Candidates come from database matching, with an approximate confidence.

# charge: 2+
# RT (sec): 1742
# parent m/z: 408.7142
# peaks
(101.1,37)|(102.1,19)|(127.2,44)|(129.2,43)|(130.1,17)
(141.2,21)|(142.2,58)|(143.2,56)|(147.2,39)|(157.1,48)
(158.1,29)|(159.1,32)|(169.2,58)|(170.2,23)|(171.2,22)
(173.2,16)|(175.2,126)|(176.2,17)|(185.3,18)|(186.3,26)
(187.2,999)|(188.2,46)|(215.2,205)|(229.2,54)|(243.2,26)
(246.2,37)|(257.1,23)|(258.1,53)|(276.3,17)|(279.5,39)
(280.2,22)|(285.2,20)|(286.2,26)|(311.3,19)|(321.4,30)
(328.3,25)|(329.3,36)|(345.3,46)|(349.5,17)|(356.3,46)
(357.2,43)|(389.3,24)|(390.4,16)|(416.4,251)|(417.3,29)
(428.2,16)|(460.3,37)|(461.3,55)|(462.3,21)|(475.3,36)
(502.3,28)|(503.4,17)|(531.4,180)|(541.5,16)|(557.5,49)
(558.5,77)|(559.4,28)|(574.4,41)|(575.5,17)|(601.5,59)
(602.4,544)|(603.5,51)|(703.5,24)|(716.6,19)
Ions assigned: y1 at 175.2, y2 at 246.2, y3 at 345.3, y4 at 416.4, y5 at 531.4, y6 at 602.4, b2 at 215.2, b3 at 286.2, y2-NH3 at 229.2, y3-NH3 at 328.3, a2 at 187.2, a3 at 258.1, y4 iso1 at 417.3, y6 iso1 at 603.5
Best hit: DVADAVAR (99%)
Elemental formula: C33H57N11O13
Theoretical neutral mass: 815.4137 Da
Share of listed intensity explained: 62%
Backbone bonds with an ion: 6 of 7
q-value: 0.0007
Organism: Deinococcus radiodurans

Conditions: Digestion: trypsin. Method used for fragmentation: HCD. Fragment masses are of low resolution, good to about 0.5 m/z.